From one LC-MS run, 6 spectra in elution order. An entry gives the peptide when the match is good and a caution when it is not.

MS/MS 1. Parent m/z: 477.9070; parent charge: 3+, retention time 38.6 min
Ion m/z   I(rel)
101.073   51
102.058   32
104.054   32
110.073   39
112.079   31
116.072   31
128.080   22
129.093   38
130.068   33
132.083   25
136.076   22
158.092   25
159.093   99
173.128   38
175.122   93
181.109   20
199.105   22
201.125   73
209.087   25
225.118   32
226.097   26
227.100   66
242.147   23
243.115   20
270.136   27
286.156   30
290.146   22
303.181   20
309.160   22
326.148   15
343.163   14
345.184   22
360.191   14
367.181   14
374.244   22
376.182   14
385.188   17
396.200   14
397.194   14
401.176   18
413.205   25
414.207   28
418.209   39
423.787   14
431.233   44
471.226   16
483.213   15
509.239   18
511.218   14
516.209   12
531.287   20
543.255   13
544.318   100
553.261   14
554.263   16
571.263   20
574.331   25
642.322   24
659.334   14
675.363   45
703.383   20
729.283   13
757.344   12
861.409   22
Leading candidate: KSEPEWMLQQR (0.99)
Elemental formula: C62H98N18O19S | Monoisotopic mass: 1430.6976 Da | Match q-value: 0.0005 | Order not fixed by the main ion series: K1-E5
Peak annotations: y1 at 175.122, y2 at 303.181, y3 at 431.233, y4 at 544.318, y5 at 675.363, b5 at 571.263, b6 at 757.344, y1-NH3 at 158.092, y2-NH3 at 286.156, y3-NH3 at 414.207, b2-NH3 at 199.105, b5-H2O at 553.261, imm M at 104.054, imm W at 159.093

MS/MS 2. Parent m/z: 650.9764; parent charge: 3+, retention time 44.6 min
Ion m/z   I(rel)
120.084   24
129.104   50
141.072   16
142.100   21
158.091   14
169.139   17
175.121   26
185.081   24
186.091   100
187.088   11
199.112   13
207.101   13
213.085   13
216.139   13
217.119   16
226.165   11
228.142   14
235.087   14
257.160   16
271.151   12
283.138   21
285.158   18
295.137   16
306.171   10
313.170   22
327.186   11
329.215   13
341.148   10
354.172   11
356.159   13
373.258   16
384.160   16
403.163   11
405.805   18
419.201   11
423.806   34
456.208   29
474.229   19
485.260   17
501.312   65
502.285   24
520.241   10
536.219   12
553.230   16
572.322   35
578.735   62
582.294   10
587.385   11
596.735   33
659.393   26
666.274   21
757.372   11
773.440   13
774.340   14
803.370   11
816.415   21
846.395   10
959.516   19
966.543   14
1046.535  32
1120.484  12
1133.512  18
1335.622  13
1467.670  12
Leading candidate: ANVSFPDSSSGENSAGAVVR (0.90)
Elemental formula: C80H127N25O32 | Monoisotopic mass: 1949.9079 Da | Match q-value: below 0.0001 | Order not fixed by the main ion series: A1-N2, S4-P6, D7-S9, G11-E12, S14-A15, G16-A17
Peak annotations: y1 at 175.121, y3 at 373.258, y5 at 501.312, y7 at 659.393, y8 at 773.440, y10 at 959.516, y11 at 1046.535, y14 at 1335.622, b2 at 186.091, b3 at 285.158, b4-H2O at 354.172, a2 at 158.091, a3 at 257.160, imm F at 120.084

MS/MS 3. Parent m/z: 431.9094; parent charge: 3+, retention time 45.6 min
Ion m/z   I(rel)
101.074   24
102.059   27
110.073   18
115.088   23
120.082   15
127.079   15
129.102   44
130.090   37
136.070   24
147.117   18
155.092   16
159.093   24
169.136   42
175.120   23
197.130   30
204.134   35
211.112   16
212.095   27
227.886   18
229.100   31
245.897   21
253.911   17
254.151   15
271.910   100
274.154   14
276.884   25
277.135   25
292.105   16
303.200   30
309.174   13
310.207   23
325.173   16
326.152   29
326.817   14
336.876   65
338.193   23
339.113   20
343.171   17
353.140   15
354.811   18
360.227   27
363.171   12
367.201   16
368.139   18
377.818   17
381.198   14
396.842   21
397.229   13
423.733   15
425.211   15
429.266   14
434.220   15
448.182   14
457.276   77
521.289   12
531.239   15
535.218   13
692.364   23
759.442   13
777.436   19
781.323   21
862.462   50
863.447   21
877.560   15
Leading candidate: NNPVLIGEPGVGK (0.90)
Elemental formula: C57H96N16O18 | Monoisotopic mass: 1292.7089 Da | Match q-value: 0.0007 | Order not fixed by the main ion series: N1-P3, L5-E8, G12-K13
Peak annotations: y2 at 204.134, y3 at 303.200, y4 at 360.227, y5 at 457.276, b3 at 326.152, b4 at 425.211, y1-H2O at 129.102

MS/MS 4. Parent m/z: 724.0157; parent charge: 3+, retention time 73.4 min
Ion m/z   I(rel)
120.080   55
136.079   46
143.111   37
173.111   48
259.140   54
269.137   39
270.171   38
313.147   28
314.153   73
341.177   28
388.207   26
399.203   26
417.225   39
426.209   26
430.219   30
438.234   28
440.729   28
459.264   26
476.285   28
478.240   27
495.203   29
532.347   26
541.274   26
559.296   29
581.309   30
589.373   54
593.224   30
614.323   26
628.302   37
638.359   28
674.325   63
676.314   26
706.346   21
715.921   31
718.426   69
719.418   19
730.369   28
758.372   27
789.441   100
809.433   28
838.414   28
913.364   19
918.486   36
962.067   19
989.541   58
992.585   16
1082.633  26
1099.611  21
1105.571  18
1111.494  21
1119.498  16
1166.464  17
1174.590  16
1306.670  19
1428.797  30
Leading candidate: TPAAAFDYTDGAAEAELSITR (0.90)
Elemental formula: C94H144N24O35 | Monoisotopic mass: 2169.0226 Da | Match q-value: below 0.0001 | Order not fixed by the main ion series: T1-A4, A5-F6, Y8-A12, S18-R21
Peak annotations: y4 at 476.285, y5 at 589.373, y6 at 718.426, y7 at 789.441, y8 at 918.486, y9 at 989.541, b4 at 341.177, b6 at 559.296, b7 at 674.325, y2-NH3 at 259.140, y4-NH3 at 459.264, b6-H2O at 541.274, imm F at 120.080, imm Y at 136.079

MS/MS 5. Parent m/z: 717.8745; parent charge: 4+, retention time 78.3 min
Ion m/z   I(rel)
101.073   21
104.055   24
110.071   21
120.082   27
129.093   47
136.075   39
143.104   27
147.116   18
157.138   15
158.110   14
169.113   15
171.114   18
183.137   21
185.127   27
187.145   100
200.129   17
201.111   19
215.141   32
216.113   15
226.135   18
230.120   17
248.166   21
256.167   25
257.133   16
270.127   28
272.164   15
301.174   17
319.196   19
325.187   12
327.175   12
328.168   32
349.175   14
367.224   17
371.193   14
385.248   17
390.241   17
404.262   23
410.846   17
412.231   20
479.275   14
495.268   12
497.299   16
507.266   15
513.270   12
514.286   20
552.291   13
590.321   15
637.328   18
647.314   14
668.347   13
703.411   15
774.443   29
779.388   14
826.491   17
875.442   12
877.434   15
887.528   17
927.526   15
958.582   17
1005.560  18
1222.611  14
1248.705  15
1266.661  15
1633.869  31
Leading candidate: TIIGFPAPTMMNTGAVHGAALGAAEVAATK (0.60)
Peak annotations: y1 at 147.116, y2 at 248.166, y3 at 319.196, y4 at 390.241, y14 at 1266.661, b2 at 215.141, b4 at 385.248, y14-H2O at 1248.705, a2 at 187.145, internal-AAL at 256.167, internal-AAEV at 371.193, imm M at 104.055, imm H at 110.071, imm F at 120.082

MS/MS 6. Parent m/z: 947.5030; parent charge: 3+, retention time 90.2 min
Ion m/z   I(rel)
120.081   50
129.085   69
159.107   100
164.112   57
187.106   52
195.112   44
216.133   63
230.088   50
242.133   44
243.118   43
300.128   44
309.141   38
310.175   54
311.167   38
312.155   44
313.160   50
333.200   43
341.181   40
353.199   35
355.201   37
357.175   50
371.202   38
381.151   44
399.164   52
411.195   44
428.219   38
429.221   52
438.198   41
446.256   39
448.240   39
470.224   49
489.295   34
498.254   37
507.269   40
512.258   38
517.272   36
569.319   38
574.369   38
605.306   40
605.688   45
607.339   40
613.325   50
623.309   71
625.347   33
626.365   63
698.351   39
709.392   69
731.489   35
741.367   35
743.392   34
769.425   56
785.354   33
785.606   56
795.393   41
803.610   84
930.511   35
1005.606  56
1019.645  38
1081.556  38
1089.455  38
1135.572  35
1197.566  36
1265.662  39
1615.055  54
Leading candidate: SVVDNVAGTTVDPVDSLIQLDQKLWK (0.60)
Peak annotations: y4 at 574.369, b2 at 187.106

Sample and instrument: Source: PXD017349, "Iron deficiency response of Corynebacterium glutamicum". The sample was obtained from Corynebacterium glutamicum ATCC 13032. Sample details: strain: ATCC 13032; genotype: wild type; material: cells; medium: glucose minimal medium; time: late exponential phase; treatment: regular iron; dose: 36 µM iron. The proteins had been digested by trypsin. Instrument of acquisition: TripleTOF 6600.